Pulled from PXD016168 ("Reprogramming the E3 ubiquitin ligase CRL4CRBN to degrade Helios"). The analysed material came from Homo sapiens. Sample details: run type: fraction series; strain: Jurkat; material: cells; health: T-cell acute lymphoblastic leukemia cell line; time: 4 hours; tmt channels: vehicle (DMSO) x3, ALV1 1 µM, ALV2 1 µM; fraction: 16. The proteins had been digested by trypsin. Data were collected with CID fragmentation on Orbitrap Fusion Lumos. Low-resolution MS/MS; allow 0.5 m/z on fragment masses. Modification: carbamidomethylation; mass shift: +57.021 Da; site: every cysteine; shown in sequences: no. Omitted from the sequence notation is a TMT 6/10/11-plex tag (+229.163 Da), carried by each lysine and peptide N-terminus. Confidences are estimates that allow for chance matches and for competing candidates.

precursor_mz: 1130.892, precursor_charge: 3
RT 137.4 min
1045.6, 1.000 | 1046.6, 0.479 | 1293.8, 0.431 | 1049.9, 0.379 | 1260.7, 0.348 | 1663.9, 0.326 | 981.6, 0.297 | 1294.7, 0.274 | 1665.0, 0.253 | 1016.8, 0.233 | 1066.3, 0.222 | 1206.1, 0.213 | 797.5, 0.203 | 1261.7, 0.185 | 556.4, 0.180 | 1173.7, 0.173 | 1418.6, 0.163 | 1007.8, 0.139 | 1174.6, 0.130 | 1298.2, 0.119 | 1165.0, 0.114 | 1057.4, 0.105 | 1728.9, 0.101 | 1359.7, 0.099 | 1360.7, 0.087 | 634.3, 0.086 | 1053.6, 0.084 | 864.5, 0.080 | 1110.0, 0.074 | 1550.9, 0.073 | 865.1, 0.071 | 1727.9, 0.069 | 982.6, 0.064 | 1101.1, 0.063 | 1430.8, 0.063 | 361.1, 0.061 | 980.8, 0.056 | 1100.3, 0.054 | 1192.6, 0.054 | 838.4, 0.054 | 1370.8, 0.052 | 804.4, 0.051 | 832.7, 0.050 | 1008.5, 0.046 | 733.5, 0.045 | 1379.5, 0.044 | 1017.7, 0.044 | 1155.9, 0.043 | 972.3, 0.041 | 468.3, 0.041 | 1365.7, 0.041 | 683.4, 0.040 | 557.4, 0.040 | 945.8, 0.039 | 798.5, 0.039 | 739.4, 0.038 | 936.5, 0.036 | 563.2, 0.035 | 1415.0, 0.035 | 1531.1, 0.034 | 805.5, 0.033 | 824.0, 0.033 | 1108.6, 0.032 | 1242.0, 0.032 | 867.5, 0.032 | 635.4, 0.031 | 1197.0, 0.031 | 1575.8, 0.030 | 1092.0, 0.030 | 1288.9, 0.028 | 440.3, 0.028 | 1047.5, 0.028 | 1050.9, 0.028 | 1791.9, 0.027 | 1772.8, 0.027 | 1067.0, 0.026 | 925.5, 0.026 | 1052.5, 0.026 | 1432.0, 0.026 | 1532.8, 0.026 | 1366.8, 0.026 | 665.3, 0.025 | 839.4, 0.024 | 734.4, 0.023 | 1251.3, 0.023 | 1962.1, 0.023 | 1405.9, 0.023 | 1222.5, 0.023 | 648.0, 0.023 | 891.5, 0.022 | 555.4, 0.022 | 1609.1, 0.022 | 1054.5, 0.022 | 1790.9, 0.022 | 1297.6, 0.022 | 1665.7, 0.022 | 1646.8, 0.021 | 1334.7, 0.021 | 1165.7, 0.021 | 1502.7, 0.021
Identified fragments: [(634.3, "y5"), (733.5, "y6 +V"), (804.4, "y7 +A"), (891.5, "y8 +S"), (1045.6, "y10 +PG"), (1173.7, "y11 +Q"), (1260.7, "y12 +S"), (1359.7, "y13 +V"), (1430.8, "y14 +A"), (1727.9, "y17 +PEA"), (864.5, "y17 2+"), (1049.9, "y20 2+ +PCL"), (1100.3, "y21 2+ +T"), (1206.1, "y23 2+ +PN"), (1297.6, "y25 2+ +PS"), (1418.6, "y28 2+ +PGS"), (556.4, "b3 +TPQ"), (797.5, "b6 +PGS"), (981.6, "b8 +PS"), (1293.8, "b11 +PNT"), (1550.9, "b13 +PC"), (1663.9, "b14 +L"), (1016.8, "b18 2+"), (1066.3, "b19 2+ +V"), (1532.8, "b13-H2O"), (1646.8, "b14-NH3"), (936.5, "b16-H2O 2+"), (1007.8, "b18-H2O 2+"), (1057.4, "b19-H2O 2+"), (557.4, "b3 M+1"), (734.4, "y6 M+1"), (798.5, "b6 M+1"), (805.5, "y7 M+1"), (982.6, "b8 M+1"), (1046.6, "y10 M+1"), (1174.6, "y11 M+1"), (1261.7, "y12 M+1"), (1294.7, "b11 M+1"), (1360.7, "y13 M+1"), (1665.0, "b14 M+1")]
Match: TPQPGSPSPNTPCLPEAAVSQPGSAVASDWR
Confidence: 0.99
Next best: -
Elemental formula: C143[13C]4H229N40[15N]O49S
Monoisotopic mass: 3389.6513 Da
Share of listed intensity explained: 74%
Backbone bonds with an ion: 16 of 30
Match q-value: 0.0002
Protein: Telomere length regulation protein TEL2 homolog (TELO2, Q9Y4R8)